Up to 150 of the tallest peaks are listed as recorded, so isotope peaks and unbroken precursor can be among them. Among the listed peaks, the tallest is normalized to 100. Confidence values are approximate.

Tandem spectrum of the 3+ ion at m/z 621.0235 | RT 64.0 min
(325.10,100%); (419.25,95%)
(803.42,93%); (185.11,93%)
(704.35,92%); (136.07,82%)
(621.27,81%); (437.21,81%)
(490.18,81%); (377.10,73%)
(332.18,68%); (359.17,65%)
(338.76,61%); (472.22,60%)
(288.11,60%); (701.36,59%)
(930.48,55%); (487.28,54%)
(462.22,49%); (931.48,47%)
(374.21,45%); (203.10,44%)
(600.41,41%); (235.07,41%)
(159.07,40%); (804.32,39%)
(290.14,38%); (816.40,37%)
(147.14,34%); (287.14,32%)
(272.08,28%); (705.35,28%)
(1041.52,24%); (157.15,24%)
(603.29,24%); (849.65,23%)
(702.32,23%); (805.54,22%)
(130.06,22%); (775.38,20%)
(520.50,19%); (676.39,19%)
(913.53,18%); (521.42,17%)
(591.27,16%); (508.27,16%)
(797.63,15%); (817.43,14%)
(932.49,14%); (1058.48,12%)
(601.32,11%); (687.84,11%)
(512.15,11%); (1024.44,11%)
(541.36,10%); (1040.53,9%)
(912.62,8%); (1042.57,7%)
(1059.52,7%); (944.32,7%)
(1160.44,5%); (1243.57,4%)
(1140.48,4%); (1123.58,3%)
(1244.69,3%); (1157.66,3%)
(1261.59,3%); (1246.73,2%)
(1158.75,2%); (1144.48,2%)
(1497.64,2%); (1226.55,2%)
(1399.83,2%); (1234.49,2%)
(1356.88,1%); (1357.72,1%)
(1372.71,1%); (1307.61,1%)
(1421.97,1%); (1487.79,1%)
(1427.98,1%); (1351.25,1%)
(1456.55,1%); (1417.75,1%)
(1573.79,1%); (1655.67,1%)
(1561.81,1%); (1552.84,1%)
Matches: {"YSIRALVQNDTLLQVK": "firm"}
PTMs: none | Precursor mass error: +1.0 ppm | Backbone bonds with an ion: 11 of 15 | Source protein: H1.10 linker histone (H1f10, A0A991ENW0) | Residues: 141-156 | Taxon: Mus musculus | Order not fixed by the main ion series: S2-A5, Q14-V15
Marked peaks: 803.42 b(7), 704.35 b(6), 136.07 Imm-Y, 701.36 y(6), 930.48 y(8), 487.28 y(4), 374.21 y(3), 600.41 y(5), 804.32 b(7) M+1, 816.40 y(7), 147.14 y(1), 705.35 b(6) M+1, 1041.52 y(9)-NH3, 849.65 y(15)(2+), 702.32 y(6) M+1, 130.06 y(1)-NH3, 775.38 a(7), 676.39 a(6), 913.53 b(8)-H2O or y(8)-NH3, 591.27 b(5), 817.43 y(7) M+1, 1058.48 y(9), 601.32 y(5) M+1, 687.84 b(12)(2+), 1040.53 y(9)-H2O, 1042.57 y(9)-NH3 M+1, 1059.52 y(9) M+1, 1160.44 b(10), 1243.57 b(11)-H2O, 1244.69 b(11)-H2O M+1, 1157.66 y(10), 1261.59 b(11), 1158.75 y(10) M+1, 1487.79 b(13)

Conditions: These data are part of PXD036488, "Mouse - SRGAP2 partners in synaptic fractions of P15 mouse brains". Origin (species): Mus musculus. The proteins underwent trypsin digestion. The mass spectrometer used was Orbitrap Fusion, with HCD as the fragmentation method. Expect fragment mass errors of up to 0.5 m/z.